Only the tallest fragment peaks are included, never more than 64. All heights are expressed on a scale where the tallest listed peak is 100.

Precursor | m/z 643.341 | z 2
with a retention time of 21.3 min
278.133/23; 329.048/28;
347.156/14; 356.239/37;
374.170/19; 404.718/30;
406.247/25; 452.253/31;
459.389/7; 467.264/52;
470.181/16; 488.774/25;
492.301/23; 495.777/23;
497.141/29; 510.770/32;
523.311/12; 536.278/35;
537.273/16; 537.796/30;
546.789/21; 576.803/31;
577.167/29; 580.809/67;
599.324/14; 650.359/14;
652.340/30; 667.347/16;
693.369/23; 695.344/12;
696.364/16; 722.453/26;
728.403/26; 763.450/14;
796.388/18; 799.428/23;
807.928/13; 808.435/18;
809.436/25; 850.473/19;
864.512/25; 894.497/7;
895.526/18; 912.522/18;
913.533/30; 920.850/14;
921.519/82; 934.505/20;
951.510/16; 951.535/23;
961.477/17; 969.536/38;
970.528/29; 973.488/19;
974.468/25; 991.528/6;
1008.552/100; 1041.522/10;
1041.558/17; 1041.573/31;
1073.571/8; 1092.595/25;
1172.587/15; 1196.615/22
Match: SASAGLAHLLSTSA
Conf.: high
PTMs: none
Calculated mass: 1284.6674 Da
Matched intensity: 32%
Bond coverage: 9 of 13
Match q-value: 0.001
Precursor neutral mass: 1284.667 Da
Termini: one end was not made by the enzyme
Order taken from the database: S1-A4, T12-S13
Peak assignments:
278.133	y3
347.156	y4-H2O
374.170	b5
404.718	b9 2+
452.253	b10-H2O 2+
495.777	b11-H2O 2+
695.344	b8
728.403	y7
799.428	y8
808.435	b9
894.497	y9-H2O
912.522	y9
921.519	b10
951.535	y10-H2O
969.536	y10
1008.552	b11
1196.615	b13

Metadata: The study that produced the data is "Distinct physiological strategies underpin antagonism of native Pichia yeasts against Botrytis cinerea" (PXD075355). Species listed for the study: Pichia kudriavzevii and Pichia kluyveri. Experimental condition: material: cells from culture; treatment: mono-culture. Proteolytic enzyme: trypsin. Acquisition was done on timsTOF Pro.